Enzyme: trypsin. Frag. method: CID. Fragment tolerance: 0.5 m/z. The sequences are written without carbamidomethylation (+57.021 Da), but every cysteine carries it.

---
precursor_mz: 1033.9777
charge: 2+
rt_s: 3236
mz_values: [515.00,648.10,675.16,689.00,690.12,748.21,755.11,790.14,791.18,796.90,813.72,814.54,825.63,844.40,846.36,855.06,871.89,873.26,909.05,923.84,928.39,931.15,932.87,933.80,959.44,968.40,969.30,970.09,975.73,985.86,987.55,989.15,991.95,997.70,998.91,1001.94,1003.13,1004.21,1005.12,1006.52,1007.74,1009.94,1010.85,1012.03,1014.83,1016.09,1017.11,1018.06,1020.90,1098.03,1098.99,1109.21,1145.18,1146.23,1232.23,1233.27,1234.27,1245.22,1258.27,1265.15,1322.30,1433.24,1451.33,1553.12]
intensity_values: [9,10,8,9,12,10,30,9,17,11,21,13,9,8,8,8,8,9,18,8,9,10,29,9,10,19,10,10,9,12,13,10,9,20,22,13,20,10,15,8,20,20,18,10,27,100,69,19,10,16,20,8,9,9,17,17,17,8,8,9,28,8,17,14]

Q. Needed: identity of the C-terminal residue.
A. Lysine, symbol K.

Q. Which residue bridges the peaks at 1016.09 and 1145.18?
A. A difference of 129.09 is observed; it matches glutamate (E), residue mass 129.04.

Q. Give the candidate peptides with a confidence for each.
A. SDGVEFTVSEGHFCPALSK (prob. 99%)

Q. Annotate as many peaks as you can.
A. 1016.09 [y9] | 1017.11 [y9 isotope] | 932.87 [y17++] | 1232.23 [y11] | 1233.27 [y11 isotope] | 959.44 [y8] | 1145.18 [y10] | 790.14 [y14++] | 515.00 [y5] | 675.16 [y6] | 855.06 [y15++] | 1245.22 [b12]

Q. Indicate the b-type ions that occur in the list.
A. b12.